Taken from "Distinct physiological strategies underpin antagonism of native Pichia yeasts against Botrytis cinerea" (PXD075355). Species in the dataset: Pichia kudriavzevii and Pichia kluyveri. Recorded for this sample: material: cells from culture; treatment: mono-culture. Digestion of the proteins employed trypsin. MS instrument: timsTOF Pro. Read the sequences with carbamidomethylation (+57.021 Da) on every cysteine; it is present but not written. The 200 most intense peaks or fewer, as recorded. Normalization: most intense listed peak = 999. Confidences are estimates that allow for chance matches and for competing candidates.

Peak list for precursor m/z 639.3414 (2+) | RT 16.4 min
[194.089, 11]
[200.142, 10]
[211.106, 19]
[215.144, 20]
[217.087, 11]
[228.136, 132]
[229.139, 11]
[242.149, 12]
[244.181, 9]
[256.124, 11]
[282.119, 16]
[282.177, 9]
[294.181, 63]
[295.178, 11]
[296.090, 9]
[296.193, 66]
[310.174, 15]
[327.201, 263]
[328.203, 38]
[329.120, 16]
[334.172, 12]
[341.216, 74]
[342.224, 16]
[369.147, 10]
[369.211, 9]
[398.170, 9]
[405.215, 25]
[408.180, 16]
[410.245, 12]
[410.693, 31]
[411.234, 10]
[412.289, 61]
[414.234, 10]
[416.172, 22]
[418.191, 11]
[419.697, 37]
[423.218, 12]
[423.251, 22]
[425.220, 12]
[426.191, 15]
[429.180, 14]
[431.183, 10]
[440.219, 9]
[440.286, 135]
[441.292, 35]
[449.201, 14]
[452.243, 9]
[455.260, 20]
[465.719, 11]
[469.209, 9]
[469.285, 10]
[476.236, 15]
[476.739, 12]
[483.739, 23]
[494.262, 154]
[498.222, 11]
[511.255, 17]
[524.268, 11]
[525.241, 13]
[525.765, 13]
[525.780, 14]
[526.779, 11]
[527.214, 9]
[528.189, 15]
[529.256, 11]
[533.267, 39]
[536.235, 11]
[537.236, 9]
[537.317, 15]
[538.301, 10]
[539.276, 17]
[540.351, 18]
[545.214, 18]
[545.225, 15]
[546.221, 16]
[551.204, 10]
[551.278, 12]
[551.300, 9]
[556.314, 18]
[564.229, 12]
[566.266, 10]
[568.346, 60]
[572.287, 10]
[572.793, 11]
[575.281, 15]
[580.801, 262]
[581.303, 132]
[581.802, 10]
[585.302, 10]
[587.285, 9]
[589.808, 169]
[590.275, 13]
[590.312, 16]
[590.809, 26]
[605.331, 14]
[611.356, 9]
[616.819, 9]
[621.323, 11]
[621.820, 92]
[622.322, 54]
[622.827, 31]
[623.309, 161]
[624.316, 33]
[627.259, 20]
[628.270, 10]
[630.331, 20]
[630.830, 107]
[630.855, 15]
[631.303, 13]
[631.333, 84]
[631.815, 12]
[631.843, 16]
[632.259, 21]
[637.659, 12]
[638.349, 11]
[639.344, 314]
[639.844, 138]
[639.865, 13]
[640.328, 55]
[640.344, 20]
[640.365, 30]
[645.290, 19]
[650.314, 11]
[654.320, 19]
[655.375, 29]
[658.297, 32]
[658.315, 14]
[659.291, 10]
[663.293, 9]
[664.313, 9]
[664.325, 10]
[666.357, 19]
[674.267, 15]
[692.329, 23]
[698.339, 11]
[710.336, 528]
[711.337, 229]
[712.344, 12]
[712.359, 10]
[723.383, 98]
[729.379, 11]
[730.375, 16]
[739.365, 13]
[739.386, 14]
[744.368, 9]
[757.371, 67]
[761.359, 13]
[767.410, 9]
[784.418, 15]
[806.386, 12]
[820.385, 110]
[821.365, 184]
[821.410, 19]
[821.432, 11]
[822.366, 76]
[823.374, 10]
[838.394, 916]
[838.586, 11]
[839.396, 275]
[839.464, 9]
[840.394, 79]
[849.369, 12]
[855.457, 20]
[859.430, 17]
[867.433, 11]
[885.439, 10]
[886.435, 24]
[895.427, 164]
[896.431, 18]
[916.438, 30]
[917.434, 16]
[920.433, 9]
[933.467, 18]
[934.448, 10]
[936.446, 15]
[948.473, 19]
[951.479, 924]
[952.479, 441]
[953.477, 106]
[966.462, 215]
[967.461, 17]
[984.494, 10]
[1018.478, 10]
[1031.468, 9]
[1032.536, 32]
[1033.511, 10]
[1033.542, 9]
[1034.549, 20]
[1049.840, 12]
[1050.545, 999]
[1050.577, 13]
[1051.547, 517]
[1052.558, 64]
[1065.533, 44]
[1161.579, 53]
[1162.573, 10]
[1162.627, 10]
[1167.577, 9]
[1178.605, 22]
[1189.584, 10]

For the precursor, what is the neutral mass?
It is 1276.668 Da, since (m/z − 1.00728) × 2 gives that value.

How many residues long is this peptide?
11 residues long.

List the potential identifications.
VQVIQSEAEFK (0.99)

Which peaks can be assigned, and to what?
200.142: a2; 211.106: b2-NH3; 228.136: b2; 229.139: b2 isotope; 242.149: int IQ; 294.181: y2; 310.174: b3-NH3; 327.201: b3; 328.203: b3 isotope; 341.216: int QVI; 405.215: y3-H2O; 410.693: y7-H2O++; 412.289: a4; 419.697: y7++; 423.218: y3; 440.286: b4; 441.292: b4 isotope; 476.236: y8++; 476.739: y8++ isotope; 494.262: y4; 525.780: y9++; 540.351: a5; 568.346: b5; 580.801: y10-H2O++; 581.303: y10-H2O++ isotope; 581.802: y10-H2O++ 2nd isotope; 589.808: y10++; 590.312: y10++ isotope; 623.309: y5; 624.316: y5 isotope; 630.331: precursor-H2O++; 630.830: precursor-NH3++; 631.333: precursor-NH3++ isotope; 639.344: precursor++; 639.844: precursor++ isotope; 640.344: precursor++ 2nd isotope; 655.375: b6; 692.329: y6-H2O; 710.336: y6; 711.337: y6 isotope; 712.344: y6 2nd isotope; 784.418: b7; 820.385: y7-H2O; 821.365: y7-NH3; 822.366: y7-NH3 isotope; 823.374: y7-NH3 2nd isotope; 838.394: y7; 839.396: y7 isotope; 840.394: y7 2nd isotope; 855.457: b8; 933.467: y8-H2O; 934.448: y8-NH3; 951.479: y8; 952.479: y8 isotope; 953.477: y8 2nd isotope; 984.494: b9; 1032.536: y9-H2O; 1033.511: y9-NH3; 1033.542: y9-H2O isotope; 1050.545: y9; 1051.547: y9 isotope; 1052.558: y9 2nd isotope; 1161.579: y10-NH3; 1162.573: y10-NH3 isotope; 1178.605: y10